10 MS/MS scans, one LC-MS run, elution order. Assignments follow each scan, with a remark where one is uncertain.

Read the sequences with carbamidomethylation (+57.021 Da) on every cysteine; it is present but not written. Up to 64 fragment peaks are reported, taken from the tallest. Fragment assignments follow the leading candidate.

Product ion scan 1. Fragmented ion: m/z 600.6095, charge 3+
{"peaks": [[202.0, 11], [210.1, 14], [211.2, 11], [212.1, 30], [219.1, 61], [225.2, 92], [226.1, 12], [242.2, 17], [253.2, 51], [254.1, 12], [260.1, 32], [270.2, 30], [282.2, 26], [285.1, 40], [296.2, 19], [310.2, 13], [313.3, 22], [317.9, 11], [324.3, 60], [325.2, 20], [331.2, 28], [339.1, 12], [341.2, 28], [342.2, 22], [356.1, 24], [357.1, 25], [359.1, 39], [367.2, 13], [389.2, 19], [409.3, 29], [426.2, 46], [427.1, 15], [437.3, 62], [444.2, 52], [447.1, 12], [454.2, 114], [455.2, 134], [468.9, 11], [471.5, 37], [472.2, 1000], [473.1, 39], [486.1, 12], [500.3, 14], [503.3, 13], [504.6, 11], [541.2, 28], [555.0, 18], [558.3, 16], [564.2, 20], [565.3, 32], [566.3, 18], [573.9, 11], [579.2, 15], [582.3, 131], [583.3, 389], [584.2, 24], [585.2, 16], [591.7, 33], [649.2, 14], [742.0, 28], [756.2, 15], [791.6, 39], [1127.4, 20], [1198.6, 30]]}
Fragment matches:
1127.4 → y10
564.2 → y10^2
1198.6 → y11
742.0 → y14^2
791.6 → y15^2
219.1 → b2
Best hit: AM[Oxidation]VNAVAGANEGDHHYK
Confidence: 90%
Other candidates: none close

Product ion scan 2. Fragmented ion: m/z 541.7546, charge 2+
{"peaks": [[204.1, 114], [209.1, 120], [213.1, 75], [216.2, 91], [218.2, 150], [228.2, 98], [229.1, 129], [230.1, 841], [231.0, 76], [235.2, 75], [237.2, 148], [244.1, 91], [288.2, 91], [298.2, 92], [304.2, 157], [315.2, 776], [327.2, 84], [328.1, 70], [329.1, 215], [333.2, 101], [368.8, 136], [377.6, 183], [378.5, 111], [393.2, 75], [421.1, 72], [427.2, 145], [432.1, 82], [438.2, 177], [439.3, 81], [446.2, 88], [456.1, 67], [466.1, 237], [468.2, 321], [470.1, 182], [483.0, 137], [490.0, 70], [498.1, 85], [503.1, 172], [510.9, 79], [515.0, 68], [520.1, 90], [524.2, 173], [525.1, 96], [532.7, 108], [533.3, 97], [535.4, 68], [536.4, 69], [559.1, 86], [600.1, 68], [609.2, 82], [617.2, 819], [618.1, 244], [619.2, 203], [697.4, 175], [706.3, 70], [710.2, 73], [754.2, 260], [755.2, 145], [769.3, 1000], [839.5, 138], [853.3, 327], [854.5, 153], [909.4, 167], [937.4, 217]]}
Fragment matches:
204.1 → y2
333.2 → y3
446.2 → y4
710.2 → y6
839.5 → y7
244.1 → b2
315.2 → y3-18
456.1 → b4-18
216.2 → a2
609.2 → y5 or a5
532.7 → precursor-18^2
Best hit: NEETYIEGK
Confidence: 90%
Other candidates: none close

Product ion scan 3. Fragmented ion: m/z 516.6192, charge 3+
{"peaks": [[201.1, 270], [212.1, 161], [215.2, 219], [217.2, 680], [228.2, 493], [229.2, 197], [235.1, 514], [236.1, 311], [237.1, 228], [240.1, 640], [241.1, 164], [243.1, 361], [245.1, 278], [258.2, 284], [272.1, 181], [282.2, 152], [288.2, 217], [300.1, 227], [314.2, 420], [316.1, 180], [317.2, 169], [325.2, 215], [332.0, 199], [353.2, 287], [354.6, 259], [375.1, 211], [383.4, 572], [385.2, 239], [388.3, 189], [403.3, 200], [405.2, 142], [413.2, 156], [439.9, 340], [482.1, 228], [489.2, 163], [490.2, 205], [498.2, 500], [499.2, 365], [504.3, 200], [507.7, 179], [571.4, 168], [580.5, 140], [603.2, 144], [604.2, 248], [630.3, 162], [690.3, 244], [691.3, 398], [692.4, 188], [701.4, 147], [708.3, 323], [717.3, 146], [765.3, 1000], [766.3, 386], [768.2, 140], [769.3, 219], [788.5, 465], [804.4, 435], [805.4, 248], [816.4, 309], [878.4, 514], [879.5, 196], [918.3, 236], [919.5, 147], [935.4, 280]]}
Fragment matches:
498.2 → y4
708.3 → y6
765.3 → y7
383.4 → y7^2
878.4 → y8
439.9 → y8^2
489.2 → y9^2
258.2 → b2
571.4 → b5
766.3 → y7+i
879.5 → y8+i
Best hit: EQIEAVIGPIHVDK
Confidence: 99%
Other candidates: none close

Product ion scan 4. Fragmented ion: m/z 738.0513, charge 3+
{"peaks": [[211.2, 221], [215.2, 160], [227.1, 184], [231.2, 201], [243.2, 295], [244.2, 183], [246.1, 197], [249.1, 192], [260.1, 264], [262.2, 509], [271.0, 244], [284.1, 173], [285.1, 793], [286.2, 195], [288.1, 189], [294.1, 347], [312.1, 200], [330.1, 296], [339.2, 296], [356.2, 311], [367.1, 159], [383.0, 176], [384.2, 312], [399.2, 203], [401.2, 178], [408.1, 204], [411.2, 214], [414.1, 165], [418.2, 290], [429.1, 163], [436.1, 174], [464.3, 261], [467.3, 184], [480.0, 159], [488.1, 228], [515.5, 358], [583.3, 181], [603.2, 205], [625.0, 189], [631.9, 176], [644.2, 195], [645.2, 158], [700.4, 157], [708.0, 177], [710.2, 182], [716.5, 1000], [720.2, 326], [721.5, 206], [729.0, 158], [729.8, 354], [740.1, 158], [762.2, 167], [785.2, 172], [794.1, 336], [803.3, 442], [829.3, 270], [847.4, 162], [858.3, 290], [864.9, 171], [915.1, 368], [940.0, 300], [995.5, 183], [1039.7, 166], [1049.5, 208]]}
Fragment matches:
260.1 → y2
803.3 → y7
794.1 → y14^2
858.3 → y15^2
915.1 → y16^2
285.1 → b3
384.2 → b4
243.2 → y2-17
Best hit: LGNVLESVTLDMHPEVAM[Oxidation]IK
Confidence: 80%
Other candidates: LGNVLESVTLDM[Oxidation]HPEVAMIK, 10%

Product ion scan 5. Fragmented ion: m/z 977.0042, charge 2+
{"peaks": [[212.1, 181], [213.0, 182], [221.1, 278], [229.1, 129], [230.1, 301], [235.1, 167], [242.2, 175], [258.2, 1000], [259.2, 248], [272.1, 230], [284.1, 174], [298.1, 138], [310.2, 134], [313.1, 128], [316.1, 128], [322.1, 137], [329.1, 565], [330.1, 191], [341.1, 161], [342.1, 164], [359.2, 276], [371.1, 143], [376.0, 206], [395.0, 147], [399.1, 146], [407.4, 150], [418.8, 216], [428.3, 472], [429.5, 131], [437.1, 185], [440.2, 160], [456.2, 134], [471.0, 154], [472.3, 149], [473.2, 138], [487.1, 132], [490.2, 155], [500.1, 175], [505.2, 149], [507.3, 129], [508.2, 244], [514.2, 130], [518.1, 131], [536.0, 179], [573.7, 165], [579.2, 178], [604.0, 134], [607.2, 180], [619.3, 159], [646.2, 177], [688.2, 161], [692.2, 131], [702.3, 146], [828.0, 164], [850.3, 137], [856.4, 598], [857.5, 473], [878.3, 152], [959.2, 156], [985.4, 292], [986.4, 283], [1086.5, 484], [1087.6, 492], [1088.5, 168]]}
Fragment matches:
272.1 → y2
359.2 → y3
646.2 → y6
856.4 → y8
985.4 → y9
1086.5 → y10
221.1 → b2
322.1 → b3
437.1 → b4
536.0 → b5
607.2 → b6
341.1 → y3-18
342.1 → y3-17
518.1 → b5-18
702.3 → b7-18
508.2 → a5
579.2 → a6
692.2 → a7
Best hit: GYTDVALFTEPISSISPR
Confidence: 99%
Other candidates: none close

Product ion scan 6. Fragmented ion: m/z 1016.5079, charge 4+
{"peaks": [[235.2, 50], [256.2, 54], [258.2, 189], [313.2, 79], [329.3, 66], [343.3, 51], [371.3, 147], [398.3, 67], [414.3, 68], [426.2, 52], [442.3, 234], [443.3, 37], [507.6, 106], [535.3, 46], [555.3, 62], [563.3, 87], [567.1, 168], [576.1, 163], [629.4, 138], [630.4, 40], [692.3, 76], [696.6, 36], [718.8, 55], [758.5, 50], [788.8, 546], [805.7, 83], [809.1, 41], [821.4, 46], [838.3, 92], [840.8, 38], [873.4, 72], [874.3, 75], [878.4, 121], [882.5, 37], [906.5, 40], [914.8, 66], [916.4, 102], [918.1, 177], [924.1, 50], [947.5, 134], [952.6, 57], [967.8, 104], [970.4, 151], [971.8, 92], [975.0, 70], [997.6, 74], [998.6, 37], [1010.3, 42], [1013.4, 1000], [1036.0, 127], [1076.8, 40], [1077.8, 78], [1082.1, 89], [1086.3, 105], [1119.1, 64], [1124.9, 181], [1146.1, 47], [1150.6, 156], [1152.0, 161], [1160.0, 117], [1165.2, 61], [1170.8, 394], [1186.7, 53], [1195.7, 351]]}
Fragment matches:
629.4 → y5
916.4 → y8
1013.4 → y9
507.6 → y9^2
1150.6 → y10
576.1 → y10^2
788.8 → y15^2
838.3 → y16^2
997.6 → y19^2
1124.9 → y30^3
258.2 → b3
371.3 → b4
442.3 → b5
555.3 → b6
692.3 → b7
821.4 → b8
805.7 → b14^2
1036.0 → b18^2
1086.3 → b19^2
1160.0 → b20^2
971.8 → b17^2 or b27^3
443.3 → b5+i
630.4 → y5+i
Best hit: ADALAIHEECVREDAFNQTFAVPSAGIHPGMVPLLMR
Confidence: 99%
Other candidates: none close

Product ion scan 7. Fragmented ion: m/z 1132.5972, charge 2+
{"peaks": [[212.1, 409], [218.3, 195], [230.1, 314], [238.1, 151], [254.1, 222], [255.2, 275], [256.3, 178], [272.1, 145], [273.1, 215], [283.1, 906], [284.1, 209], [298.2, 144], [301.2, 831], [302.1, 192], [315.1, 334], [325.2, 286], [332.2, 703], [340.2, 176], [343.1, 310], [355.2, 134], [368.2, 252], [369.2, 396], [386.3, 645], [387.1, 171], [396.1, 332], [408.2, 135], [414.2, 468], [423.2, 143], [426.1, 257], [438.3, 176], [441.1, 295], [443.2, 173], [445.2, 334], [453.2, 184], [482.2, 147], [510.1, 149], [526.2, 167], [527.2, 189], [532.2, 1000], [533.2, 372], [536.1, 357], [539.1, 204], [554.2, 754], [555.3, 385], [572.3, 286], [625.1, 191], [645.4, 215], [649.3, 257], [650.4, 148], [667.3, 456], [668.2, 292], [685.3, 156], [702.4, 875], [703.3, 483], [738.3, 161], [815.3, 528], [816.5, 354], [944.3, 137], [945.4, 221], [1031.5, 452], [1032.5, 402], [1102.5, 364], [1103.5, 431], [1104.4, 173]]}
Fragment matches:
332.2 → y3
445.2 → y4
532.2 → y5
645.4 → y6
702.4 → y7
815.3 → y8
1031.5 → y10
1102.5 → y11
230.1 → b3
301.2 → b4
414.2 → b5
572.3 → b7
685.3 → b8
212.1 → b3-18
283.1 → b4-18
396.1 → b5-18
453.2 → b6-18
554.2 → b7-18
667.3 → b8-18
738.3 → b9-18
273.1 → a4
443.2 → a6
533.2 → y5+i
703.3 → y7+i
816.5 → y8+i
Best hit: AGTAIGTIANEYASELGLSINAK
Confidence: 99%
Other candidates: none close

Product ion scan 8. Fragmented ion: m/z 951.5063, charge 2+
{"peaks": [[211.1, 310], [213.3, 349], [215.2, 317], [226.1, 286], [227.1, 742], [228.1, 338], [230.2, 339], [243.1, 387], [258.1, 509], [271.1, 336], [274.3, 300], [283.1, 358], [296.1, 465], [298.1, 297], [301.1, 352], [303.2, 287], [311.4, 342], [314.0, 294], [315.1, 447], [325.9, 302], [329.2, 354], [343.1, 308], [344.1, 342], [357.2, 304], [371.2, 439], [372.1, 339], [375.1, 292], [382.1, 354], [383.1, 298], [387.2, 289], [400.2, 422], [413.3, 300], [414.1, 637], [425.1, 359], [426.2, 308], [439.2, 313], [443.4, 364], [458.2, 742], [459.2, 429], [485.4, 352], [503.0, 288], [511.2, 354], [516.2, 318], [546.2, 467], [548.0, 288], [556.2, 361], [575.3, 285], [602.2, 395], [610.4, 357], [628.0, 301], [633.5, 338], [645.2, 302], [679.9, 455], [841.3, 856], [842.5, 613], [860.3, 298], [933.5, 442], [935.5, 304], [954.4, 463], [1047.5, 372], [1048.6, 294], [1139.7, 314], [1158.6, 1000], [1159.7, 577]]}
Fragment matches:
303.2 → y3
546.2 → y5
645.2 → y6
954.4 → y9
1158.6 → y11
329.2 → b4
400.2 → b5
602.2 → b7
382.1 → b5-18
1159.7 → y11+i
Best hit: VTAGAMAAAGFIPVVGWAGR
Confidence: 90%
Other candidates: none close

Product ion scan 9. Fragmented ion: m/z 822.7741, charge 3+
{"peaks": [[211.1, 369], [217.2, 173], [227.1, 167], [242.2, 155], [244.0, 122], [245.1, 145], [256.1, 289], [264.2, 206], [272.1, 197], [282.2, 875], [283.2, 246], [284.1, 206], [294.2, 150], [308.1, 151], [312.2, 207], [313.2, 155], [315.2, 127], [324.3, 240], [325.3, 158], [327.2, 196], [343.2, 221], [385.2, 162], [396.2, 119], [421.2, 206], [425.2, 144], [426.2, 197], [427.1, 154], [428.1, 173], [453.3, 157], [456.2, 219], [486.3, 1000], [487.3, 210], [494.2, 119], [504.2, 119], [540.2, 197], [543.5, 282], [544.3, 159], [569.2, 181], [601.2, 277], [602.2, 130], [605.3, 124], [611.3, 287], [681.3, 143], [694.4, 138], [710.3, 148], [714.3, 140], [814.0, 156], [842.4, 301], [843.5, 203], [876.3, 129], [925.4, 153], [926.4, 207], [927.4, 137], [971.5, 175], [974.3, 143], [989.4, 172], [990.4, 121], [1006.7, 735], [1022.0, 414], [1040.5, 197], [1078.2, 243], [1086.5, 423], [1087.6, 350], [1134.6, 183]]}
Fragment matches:
486.3 → y4
601.2 → y5
714.3 → y6
842.4 → y8
1086.5 → y10
256.1 → b3
327.2 → b4
456.2 → b5
428.1 → a5
971.5 → b10-18 or y9-18
487.3 → y4+i
602.2 → y5+i
843.5 → y8+i
1087.6 → y10+i
Best hit: ALAAEPPLILM[Oxidation]DEPFGALDPITR
Confidence: 90%
Other candidates: none close

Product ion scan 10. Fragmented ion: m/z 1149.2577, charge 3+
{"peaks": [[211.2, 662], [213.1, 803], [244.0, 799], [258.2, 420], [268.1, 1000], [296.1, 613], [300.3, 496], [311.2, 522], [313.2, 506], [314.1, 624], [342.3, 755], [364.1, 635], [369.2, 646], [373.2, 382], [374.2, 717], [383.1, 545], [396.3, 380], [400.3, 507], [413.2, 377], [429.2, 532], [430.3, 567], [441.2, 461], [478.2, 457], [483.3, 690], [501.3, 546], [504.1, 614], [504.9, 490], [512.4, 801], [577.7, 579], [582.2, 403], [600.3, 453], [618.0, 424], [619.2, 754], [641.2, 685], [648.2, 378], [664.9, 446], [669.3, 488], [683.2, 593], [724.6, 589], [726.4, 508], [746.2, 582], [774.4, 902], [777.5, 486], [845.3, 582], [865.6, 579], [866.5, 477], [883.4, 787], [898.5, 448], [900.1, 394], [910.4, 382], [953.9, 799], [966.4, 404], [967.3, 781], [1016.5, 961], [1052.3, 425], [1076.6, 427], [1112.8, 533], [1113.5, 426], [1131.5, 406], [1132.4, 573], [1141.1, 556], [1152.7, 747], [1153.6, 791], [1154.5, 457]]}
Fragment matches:
504.1 → y4
967.3 → y8
1153.6 → y9
369.2 → b3
966.4 → b8
512.4 → b9^2
1154.5 → y9+i
Best hit: RIVTDFYAGELLSVGANVVGSGSWSFDNPFLK
Confidence: 90%
Other candidates: none close

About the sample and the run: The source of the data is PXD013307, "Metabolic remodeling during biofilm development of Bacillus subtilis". Organism: Bacillus subtilis subsp. subtilis NCIB 3610 = ATCC 6051 = DSM 10. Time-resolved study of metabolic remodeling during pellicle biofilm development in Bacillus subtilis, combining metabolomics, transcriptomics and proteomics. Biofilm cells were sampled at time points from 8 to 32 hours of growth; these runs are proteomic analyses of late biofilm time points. Digestion enzyme: trypsin. Fragmentation: HCD. Fragments were measured at unit resolution, so match them within 0.5 m/z.